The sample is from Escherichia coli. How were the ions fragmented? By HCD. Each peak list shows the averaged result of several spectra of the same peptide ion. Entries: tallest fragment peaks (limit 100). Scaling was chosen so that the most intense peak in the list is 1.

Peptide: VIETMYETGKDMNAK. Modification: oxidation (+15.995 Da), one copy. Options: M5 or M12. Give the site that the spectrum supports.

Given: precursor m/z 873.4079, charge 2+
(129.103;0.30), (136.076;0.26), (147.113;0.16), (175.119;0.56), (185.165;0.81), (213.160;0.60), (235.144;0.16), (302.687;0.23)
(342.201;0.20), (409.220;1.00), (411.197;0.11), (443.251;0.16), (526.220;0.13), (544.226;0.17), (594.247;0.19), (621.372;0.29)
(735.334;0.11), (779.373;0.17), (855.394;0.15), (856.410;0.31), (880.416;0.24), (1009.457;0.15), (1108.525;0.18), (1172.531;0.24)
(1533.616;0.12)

The modification is located at M12, i.e. VIETMYETGKDM(+15.99)NAK. M12, not M5, is consistent with y5 at 594.247, y8 at 880.416 and y10 at 1172.531.

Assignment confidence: 0.99
Annotated peaks:
129.103	y1-H2O
136.076	Imm-Y
147.113	y1
185.165	a2
213.160	b2
342.201	b3
443.251	b4
594.247	y5
779.373	y7
880.416	y8
1009.457	y9
1108.525	y10-CH4SO
1172.531	y10